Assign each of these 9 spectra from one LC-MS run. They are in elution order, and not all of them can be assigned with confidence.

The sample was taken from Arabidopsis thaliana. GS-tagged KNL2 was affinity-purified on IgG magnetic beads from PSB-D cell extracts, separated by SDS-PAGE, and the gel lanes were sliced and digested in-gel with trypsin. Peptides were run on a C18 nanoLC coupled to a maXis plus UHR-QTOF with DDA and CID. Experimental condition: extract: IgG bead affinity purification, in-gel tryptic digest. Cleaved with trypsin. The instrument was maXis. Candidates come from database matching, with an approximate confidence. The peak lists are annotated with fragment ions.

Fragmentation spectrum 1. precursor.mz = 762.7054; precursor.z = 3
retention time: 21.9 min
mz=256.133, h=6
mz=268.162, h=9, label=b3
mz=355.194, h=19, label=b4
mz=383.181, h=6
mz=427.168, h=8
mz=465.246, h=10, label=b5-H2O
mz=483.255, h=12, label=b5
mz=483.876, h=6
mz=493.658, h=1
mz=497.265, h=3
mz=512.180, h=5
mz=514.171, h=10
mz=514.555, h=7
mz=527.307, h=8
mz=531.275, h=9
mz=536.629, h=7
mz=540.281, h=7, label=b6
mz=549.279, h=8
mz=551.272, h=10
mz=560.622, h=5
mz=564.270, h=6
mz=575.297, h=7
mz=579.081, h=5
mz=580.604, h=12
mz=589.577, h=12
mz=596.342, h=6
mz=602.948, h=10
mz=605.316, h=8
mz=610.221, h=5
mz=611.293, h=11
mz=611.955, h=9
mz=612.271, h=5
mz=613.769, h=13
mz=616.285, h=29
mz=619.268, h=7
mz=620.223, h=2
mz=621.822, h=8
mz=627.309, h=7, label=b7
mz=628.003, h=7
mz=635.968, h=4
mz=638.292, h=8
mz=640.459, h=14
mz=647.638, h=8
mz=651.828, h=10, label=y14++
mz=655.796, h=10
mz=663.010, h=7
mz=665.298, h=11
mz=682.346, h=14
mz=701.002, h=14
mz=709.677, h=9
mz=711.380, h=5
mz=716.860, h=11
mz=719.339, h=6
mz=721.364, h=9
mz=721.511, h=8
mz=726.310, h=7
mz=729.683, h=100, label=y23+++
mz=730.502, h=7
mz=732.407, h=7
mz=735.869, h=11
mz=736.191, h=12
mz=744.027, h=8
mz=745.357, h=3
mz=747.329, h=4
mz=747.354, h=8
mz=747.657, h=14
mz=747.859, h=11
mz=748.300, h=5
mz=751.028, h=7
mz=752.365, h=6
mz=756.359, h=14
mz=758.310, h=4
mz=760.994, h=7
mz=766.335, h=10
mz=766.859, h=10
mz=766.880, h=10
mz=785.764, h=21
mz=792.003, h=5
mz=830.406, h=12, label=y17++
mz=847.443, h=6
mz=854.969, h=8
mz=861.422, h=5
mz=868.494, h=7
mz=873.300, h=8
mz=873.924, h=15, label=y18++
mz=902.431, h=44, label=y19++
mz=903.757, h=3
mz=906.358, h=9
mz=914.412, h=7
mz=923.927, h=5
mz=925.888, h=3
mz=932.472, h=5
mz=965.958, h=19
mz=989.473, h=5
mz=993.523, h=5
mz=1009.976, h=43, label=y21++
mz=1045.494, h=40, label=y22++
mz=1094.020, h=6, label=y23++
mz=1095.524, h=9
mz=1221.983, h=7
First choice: VPASQGSEVESSVGGGSAQRPGSR (90%)
PTMs: none
Formula: C91H152N32O37
Observed mass: 2285.094 Da

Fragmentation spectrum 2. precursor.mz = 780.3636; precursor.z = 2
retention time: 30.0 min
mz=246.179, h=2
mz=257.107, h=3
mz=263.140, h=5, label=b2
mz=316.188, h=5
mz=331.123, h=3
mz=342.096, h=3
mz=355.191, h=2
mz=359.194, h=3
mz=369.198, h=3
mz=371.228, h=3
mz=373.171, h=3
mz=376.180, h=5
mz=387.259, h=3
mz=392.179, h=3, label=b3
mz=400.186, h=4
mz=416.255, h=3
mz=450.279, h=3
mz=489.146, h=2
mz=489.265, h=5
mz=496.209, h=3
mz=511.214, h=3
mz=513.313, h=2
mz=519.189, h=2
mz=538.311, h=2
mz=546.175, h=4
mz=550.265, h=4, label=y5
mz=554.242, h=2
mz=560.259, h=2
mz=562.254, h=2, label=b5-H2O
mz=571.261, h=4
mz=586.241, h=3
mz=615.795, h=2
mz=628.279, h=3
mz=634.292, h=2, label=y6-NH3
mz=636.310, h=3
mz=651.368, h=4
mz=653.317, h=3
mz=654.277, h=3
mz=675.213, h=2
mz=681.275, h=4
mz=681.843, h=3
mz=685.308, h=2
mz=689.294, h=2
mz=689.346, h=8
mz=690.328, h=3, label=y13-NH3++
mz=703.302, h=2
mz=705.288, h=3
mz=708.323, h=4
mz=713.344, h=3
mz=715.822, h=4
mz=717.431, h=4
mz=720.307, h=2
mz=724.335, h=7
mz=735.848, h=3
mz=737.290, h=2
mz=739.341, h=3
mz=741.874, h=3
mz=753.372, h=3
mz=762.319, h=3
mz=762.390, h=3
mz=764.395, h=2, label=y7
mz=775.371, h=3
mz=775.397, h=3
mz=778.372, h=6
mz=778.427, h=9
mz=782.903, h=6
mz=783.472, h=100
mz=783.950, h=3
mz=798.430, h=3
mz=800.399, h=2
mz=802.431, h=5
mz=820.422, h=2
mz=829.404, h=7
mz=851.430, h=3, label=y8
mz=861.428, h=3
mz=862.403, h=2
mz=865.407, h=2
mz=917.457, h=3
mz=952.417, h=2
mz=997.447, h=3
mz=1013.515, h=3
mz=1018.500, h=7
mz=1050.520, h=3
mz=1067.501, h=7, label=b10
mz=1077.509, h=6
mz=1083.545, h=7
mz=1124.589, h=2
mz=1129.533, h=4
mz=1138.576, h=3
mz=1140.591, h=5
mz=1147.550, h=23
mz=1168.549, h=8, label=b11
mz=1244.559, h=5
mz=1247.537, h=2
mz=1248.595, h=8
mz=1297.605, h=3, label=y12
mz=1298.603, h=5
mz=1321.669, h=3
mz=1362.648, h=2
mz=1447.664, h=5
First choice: YVETSESLTGTMNK (90%)
PTMs: none
Formula: C65H106N16O26S
Observed mass: 1558.713 Da

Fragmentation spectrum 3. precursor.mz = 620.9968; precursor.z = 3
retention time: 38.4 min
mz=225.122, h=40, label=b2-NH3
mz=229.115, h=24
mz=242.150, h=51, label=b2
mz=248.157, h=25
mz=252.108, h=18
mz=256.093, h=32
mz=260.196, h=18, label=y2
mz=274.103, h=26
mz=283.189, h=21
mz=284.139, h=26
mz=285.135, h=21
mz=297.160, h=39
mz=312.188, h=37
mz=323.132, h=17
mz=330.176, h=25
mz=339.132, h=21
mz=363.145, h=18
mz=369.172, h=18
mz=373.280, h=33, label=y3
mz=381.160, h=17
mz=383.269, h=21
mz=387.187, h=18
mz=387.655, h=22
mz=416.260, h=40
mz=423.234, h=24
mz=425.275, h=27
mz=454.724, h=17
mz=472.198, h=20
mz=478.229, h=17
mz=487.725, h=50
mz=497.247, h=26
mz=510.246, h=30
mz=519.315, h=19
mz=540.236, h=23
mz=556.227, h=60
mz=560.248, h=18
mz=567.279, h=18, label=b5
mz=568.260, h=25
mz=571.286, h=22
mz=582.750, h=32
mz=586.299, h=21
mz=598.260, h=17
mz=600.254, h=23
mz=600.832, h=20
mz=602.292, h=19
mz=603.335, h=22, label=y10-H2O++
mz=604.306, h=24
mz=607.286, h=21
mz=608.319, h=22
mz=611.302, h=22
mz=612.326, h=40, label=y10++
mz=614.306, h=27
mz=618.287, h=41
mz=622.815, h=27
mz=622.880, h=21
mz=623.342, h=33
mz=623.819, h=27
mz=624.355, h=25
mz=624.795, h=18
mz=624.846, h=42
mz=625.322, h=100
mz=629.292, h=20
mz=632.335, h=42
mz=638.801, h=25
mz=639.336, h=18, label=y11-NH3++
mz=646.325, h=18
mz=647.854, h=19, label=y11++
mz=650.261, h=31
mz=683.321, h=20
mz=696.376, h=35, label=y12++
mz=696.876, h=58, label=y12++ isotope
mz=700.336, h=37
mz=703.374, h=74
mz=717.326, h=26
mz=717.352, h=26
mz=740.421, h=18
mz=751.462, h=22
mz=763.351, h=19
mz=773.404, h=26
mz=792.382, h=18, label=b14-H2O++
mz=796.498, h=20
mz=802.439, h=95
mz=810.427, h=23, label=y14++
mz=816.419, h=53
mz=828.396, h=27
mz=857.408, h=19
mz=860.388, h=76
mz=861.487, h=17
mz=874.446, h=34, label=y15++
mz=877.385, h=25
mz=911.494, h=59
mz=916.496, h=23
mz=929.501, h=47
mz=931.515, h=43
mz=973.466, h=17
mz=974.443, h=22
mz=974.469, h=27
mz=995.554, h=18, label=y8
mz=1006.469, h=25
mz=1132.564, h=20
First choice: LQNNPADLENHEILLK (90%)
PTMs: none
Formula: C81H133N23O27
Observed mass: 1859.969 Da

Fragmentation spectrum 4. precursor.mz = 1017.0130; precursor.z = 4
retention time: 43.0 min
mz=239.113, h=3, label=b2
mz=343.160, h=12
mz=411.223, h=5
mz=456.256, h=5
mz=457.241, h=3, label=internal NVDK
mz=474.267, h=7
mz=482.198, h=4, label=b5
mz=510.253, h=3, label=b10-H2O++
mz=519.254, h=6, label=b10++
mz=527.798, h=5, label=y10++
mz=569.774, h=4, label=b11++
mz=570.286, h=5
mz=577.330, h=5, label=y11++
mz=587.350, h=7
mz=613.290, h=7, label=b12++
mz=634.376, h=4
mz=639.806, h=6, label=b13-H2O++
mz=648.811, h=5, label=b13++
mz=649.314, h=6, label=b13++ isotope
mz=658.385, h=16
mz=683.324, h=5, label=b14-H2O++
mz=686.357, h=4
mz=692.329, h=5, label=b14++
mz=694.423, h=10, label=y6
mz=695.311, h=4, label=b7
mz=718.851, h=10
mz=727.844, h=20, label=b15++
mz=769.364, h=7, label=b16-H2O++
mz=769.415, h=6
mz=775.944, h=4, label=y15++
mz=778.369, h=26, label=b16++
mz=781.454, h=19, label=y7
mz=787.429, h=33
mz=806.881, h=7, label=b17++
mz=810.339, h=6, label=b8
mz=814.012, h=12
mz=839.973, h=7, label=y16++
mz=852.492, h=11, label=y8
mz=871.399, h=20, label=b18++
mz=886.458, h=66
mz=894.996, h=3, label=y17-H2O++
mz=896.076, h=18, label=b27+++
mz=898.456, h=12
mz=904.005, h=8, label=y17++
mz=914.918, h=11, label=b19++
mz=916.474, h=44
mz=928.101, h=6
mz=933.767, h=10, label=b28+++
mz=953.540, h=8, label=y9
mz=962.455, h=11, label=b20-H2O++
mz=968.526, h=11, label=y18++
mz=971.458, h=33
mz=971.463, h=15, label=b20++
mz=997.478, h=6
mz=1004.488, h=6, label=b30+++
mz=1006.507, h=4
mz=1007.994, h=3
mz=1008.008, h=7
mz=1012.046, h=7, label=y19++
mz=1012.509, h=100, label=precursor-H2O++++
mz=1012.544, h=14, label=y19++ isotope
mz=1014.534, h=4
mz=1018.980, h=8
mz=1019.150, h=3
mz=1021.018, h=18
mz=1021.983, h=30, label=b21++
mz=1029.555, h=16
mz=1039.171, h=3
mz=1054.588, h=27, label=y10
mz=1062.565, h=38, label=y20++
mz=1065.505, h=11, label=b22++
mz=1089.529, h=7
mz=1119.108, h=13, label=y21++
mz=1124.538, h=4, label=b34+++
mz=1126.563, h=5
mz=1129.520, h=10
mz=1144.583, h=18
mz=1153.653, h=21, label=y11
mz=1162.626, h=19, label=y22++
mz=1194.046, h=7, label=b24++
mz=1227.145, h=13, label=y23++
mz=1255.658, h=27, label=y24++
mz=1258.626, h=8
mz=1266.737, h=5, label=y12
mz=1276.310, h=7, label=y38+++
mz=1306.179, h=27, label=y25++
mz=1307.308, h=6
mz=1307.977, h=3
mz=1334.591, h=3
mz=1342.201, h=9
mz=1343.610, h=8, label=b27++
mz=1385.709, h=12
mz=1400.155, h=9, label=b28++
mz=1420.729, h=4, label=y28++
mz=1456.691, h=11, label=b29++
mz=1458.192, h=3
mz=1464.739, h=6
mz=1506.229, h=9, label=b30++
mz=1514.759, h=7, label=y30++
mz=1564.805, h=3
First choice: HTGADNVDKVTSASATGESLTSEQQNGLLVTTASPHSLLK (99%)
PTMs: none
Formula: C170H282N50O65
Observed mass: 4064.023 Da

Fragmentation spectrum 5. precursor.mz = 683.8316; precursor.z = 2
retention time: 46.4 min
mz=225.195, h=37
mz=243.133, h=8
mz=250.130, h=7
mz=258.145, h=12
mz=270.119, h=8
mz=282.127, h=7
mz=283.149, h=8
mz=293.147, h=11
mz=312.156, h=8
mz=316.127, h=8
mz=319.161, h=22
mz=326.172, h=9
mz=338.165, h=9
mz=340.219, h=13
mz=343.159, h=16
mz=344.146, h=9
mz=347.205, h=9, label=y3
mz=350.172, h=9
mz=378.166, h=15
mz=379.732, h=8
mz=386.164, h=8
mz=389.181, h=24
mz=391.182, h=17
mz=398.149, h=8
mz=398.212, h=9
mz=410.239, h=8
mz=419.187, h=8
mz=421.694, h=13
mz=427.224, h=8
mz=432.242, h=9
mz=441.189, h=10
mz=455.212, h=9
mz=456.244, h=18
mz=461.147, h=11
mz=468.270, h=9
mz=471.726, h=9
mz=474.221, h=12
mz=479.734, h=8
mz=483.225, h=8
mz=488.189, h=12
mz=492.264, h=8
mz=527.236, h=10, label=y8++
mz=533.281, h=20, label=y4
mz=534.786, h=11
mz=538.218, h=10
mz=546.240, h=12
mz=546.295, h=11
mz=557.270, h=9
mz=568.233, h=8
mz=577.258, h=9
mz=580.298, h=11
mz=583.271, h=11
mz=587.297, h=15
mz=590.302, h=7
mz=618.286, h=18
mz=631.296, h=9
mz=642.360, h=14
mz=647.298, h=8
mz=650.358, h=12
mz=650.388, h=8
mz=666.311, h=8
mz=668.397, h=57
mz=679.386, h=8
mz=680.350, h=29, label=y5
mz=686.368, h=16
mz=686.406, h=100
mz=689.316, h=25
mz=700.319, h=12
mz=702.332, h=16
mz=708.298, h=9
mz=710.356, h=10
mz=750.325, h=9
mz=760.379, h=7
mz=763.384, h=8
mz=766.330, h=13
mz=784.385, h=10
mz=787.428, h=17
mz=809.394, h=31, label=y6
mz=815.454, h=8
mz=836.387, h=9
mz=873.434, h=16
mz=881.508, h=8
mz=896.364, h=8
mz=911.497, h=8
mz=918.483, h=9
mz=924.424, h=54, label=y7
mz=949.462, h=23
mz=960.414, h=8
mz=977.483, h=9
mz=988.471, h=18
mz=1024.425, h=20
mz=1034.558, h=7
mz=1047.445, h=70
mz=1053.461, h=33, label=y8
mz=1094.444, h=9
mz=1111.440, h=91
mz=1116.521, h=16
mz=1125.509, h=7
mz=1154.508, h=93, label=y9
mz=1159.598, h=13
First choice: VLTEDEFWATR (99%)
PTMs: none
Formula: C62H91N15O20
Observed mass: 1365.649 Da

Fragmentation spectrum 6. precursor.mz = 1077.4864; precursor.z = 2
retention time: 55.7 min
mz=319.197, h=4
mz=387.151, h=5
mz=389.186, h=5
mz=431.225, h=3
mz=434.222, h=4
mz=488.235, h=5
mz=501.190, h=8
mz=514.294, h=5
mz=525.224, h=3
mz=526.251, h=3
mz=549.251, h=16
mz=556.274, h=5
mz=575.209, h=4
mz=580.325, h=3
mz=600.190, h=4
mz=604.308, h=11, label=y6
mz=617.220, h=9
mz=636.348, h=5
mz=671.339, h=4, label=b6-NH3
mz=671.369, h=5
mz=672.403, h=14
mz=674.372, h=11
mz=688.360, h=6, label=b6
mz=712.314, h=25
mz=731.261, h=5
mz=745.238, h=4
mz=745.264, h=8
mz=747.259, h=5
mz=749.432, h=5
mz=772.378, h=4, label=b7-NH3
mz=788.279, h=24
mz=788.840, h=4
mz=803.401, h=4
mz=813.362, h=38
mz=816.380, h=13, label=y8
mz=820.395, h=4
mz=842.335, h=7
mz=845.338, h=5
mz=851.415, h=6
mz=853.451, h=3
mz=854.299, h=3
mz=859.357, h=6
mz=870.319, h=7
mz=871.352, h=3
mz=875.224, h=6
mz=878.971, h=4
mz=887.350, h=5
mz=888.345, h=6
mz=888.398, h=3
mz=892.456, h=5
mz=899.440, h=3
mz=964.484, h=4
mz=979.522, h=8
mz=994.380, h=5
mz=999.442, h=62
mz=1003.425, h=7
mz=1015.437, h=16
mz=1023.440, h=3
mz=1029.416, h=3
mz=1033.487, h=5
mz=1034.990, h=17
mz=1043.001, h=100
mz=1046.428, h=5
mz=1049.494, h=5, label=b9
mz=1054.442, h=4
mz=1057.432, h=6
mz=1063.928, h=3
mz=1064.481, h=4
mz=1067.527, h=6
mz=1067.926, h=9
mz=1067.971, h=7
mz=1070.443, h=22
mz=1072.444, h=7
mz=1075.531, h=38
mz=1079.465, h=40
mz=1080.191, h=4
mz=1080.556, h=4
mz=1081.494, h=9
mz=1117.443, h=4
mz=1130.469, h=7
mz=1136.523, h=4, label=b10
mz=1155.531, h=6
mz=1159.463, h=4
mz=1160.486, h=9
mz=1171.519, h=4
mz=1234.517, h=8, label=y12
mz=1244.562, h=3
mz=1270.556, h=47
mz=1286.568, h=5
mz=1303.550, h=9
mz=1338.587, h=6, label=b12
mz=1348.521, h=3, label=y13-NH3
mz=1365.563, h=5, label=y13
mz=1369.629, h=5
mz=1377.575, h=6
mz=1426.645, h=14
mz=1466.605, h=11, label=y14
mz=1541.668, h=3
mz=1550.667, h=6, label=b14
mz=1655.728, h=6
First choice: NLVDFVTMESSDPDPSTGSR (90%)
PTMs: none
Formula: C89H140N24O36S
Observed mass: 2152.958 Da

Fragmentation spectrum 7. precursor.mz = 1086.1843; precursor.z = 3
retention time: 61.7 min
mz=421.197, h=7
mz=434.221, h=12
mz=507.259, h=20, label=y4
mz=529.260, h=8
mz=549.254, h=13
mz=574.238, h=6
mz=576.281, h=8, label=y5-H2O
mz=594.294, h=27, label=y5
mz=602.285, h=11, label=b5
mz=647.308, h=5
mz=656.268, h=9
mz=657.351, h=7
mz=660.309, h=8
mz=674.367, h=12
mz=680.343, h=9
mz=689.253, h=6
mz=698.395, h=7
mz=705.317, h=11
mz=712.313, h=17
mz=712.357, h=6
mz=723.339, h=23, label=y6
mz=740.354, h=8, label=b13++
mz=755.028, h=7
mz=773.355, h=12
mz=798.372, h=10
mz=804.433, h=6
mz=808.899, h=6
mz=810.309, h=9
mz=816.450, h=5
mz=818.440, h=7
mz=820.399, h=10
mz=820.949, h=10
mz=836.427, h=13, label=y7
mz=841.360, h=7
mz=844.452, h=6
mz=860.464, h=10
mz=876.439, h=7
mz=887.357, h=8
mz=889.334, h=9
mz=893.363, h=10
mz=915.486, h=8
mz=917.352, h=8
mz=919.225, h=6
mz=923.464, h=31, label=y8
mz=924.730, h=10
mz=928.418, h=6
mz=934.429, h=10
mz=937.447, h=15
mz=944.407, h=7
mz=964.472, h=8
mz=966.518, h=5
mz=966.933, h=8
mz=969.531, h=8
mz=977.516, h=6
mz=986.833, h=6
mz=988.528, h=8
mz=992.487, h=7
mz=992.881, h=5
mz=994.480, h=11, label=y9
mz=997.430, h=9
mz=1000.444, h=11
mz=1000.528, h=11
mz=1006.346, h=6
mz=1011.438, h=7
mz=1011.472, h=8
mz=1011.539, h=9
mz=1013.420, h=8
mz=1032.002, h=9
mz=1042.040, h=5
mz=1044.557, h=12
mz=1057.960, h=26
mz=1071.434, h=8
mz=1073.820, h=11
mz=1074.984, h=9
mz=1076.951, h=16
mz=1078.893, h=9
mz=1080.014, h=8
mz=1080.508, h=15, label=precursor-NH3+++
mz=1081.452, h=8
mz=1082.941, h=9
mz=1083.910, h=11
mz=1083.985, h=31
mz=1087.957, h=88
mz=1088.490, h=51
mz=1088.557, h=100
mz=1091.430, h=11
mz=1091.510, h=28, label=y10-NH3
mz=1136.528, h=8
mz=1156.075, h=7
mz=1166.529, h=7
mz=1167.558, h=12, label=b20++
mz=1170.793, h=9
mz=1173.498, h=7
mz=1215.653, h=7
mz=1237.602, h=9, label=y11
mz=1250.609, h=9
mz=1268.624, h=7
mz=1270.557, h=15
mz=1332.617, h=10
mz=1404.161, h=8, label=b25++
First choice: LNPNYLQLHGDDVYYTLENASLESGFQR (90%)
PTMs: none
Formula: C145H214N38O48
Observed mass: 3255.531 Da

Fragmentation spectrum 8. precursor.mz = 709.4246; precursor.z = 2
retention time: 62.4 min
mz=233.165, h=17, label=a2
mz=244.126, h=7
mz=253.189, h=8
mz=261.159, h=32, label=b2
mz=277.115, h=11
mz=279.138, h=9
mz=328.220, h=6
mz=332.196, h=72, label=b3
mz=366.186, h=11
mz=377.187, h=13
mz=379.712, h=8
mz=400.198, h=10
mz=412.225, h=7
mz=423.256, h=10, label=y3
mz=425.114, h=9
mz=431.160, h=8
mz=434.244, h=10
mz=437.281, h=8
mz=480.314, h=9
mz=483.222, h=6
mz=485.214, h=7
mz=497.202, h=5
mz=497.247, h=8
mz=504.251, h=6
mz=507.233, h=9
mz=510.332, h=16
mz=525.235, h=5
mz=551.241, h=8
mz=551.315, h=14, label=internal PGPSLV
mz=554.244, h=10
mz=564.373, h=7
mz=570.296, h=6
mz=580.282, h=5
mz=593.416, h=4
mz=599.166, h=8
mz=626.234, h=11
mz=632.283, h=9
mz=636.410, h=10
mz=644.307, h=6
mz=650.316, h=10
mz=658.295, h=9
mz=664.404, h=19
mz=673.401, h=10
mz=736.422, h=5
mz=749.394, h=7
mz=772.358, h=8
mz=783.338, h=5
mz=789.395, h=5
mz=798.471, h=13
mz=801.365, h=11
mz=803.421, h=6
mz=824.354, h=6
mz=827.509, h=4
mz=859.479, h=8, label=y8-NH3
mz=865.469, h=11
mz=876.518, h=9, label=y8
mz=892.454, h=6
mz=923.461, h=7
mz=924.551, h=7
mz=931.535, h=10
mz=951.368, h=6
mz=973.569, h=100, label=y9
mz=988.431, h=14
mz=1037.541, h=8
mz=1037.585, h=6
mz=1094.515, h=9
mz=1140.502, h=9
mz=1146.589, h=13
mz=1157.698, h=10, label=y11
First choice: FLALPGPSLVLYK (90%)
PTMs: none
Formula: C71H112N14O16
Observed mass: 1416.835 Da

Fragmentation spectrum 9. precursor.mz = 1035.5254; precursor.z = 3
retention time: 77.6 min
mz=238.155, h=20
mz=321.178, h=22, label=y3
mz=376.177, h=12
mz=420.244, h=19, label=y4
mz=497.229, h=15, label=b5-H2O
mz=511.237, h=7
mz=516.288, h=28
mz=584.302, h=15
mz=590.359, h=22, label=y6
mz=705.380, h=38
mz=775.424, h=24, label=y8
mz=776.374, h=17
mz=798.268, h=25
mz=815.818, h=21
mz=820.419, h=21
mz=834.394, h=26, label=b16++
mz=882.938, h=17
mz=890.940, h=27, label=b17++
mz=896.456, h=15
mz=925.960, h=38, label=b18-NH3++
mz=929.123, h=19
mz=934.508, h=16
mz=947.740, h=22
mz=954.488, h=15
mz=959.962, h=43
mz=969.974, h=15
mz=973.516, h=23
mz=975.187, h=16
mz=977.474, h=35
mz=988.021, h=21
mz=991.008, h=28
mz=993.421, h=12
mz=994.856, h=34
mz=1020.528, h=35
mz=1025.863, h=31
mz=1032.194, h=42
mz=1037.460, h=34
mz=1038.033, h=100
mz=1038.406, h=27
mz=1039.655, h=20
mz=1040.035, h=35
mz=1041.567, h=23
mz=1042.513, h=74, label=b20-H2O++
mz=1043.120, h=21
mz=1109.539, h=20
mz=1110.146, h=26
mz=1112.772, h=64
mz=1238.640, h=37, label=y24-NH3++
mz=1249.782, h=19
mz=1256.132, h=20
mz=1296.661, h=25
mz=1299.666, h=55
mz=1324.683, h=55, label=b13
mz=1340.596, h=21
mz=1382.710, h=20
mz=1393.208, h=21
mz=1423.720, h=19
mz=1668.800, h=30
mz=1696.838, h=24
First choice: KGEEAPSLGLDQVLDDLSSFDLANGLVSSK (60%)
Observed mass: 3103.554 Da